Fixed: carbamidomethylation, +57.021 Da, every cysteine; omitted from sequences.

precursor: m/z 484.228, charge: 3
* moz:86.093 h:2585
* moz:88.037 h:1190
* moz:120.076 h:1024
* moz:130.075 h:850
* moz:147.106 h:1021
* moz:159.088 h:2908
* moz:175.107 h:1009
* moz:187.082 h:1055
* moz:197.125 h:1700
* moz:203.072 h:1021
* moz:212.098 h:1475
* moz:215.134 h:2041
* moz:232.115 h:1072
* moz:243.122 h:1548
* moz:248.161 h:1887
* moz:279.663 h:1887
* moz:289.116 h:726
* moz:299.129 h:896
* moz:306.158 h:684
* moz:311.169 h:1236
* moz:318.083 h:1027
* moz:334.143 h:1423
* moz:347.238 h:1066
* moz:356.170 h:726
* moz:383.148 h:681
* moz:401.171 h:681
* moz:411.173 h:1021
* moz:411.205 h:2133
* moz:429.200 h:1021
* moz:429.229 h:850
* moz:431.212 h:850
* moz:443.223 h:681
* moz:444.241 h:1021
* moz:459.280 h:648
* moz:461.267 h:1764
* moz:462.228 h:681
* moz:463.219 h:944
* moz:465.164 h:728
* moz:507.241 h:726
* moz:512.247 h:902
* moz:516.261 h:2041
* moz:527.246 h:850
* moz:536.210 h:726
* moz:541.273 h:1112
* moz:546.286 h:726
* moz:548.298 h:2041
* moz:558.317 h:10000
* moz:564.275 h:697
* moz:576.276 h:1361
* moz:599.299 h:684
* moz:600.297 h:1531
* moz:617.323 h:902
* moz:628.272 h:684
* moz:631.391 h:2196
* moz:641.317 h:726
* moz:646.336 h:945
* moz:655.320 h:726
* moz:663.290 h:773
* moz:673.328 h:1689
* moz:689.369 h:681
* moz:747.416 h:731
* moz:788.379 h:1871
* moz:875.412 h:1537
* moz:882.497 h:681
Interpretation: ELWFSDDPNVTK 90%
Formula: C66H95N15O22
Theoretical neutral mass: 1449.6776 Da
Bonds covered: 5 of 11
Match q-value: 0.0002
Protein's organism: Homo sapiens
Observed mass: 1449.662 Da
Stretches of unproven order: E1-F4, N9-V10, T11-K12
What each peak is: 86.09 (Imm-L/I) | 88.04 (Imm-D) | 159.09 (Imm-W) | 215.13 (a2) | 248.16 (y2) | 279.66 (y5++) | 311.17 (internal-PNV) | 411.21 (b3-H2O) | 429.20 (y8-H2O++) | 444.24 (y4-NH3) | 461.27 (y4) | 536.21 (internal-WFSD) | 558.32 (y5) | 576.28 (b4) | 788.38 (y7) | 875.41 (y8)

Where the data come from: The sample was sourced from Homo sapiens. Sample conditions: strain: induced pluripotent stem cell line 606A1, passage 46; material: cell lysate. Proteins were cut into peptides with trypsin. These spectra were measured on TripleTOF 5600.